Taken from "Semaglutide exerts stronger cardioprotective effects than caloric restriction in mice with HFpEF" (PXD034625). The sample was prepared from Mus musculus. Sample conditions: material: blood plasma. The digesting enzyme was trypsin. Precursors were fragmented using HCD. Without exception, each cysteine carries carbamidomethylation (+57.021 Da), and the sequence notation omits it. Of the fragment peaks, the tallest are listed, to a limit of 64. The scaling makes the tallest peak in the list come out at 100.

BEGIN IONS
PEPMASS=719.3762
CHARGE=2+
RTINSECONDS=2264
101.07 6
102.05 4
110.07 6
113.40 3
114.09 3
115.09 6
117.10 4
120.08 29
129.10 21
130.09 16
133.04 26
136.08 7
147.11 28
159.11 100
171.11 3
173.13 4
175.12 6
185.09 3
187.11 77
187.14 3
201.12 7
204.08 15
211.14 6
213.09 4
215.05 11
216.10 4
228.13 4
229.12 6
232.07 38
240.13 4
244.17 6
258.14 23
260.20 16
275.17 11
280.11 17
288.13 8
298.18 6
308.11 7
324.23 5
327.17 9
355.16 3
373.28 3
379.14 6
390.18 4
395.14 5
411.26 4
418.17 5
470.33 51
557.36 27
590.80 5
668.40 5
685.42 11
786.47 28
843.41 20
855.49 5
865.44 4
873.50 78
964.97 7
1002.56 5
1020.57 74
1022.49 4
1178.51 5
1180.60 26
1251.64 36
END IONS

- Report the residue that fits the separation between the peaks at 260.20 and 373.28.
  gap=113.08; residue=leucine or isoleucine (L/I); residue mass=113.08

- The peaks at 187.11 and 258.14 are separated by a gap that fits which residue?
  That is a gap of 71.03, so it matches alanine (A) (residue mass 71.04).

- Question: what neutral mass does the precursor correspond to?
  With 1.00728 as the proton mass, (m/z − 1.00728) × 2 = 1436.738 Da.

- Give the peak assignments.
  147.11 [y1] | 260.20 [y2] | 373.28 [y3] | 470.33 [y4] | 557.36 [y5] | 685.42 [y6] | 786.47 [y7] | 873.50 [y8] | 1020.57 [y9] | 1180.60 [y10] | 590.80 [y10(2+)] | 1251.64 [y11] | 187.11 [b2] | 258.14 [b3] | 418.17 [b4] | 129.10 [y1-H2O] | 130.09 [y1-NH3] | 668.40 [y6-NH3] | 855.49 [y8-H2O] | 1002.56 [y9-H2O] | 240.13 [b3-H2O] | 159.11 [a2] | 390.18 [a4] | 171.11 [internal VA] | 185.09 [internal SP] | 204.08 [internal AC-CO] | 211.14 [internal PL] | 216.10 [internal QS] | 232.07 [internal AC] | 280.11 [internal CF-CO] | 298.18 [internal SPL] | 308.11 [internal CF] | 324.23 [internal PLL] | 379.14 [internal ACF] | 395.14 [internal CFS] | 411.26 [internal SPLL] | 101.07 [imm. Q] | 120.08 [imm. F] | 133.04 [imm. C(cam)]

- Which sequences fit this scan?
  SVACFSTQSPLLK
Match confidence: 99%

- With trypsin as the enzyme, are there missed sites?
  No.